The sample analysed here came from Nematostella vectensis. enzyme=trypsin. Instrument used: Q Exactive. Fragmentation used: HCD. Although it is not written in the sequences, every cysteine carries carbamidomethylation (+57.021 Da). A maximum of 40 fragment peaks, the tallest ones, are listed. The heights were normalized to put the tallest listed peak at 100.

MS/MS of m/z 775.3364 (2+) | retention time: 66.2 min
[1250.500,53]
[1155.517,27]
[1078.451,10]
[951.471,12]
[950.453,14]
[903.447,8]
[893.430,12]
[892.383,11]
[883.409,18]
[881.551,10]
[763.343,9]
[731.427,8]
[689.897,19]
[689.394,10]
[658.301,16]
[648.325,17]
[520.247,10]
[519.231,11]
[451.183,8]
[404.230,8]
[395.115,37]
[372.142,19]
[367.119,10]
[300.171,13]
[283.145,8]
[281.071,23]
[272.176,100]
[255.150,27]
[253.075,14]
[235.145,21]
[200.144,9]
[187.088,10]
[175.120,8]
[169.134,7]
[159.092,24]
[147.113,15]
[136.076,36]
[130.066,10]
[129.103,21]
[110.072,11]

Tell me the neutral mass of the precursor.
The value is 1548.658 Da, the product of (m/z − 1.00728) and 2.

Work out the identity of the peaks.
y1-H2O: 129.103
y1: 147.113
immonium W: 159.092
a2: 272.176
b2: 300.171
y8: 763.343
y9: 892.383
y11: 1078.451
y13: 1250.500

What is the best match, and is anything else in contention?
WIGDGEEDGAGCGVK (secure)

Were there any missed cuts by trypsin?
Missed cleavages: none.

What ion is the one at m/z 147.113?
m/z 147.113, ion y1, the last residue (K), charge 1+.